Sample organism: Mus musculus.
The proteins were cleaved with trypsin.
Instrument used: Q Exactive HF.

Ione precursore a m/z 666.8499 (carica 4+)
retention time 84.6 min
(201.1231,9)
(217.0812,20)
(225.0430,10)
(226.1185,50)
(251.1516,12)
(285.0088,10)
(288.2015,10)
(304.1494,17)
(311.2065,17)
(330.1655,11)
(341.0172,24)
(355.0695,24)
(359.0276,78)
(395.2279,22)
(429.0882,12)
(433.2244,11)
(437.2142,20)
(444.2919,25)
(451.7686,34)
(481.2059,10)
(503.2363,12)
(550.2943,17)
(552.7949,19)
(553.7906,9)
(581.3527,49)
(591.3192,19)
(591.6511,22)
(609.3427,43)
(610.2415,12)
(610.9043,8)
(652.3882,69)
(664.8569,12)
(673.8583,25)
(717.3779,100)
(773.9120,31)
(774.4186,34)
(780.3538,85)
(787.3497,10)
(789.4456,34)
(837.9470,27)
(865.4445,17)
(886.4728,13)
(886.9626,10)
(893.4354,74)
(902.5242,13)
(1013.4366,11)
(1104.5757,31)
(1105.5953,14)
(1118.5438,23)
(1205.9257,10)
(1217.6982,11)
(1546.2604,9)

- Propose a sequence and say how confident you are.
  AVEHLDDLPGALSELSDLHAHK(fo)LR, probability 0.90

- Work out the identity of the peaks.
  y12++	717.3779
b7+	780.3538
b8+	893.4354
y5+	652.3882
int PGA	226.1185
y4+	581.3527
y10++	609.3427
y7++	451.7686
y6+	789.4456
y13++ isotope	774.4186
y9+	1104.5757
y13++	773.9120
y15++	837.9470
y3+	444.2919
y11++	673.8583
b11+	1118.5438
y16+++ isotope	591.6511
y6++	395.2279
int SE	217.0812
b4+	437.2142
y9++	552.7949
y16+++	591.3192
b5+	550.2943
a8+	865.4445
y20-H2O++	1105.5953
y7+	902.5242
y16++	886.4728
y11-H2O++	664.8569
int HL	251.1516
int LSE	330.1655
int HLDD	481.2059
y2+	288.2015
int LS	201.1231

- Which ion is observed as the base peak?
  m/z 717.3779 is assigned as y12++, that is, the last 12 residues (SELSDLHAHKLR), charge 2+.

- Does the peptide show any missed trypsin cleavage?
  No missed sites.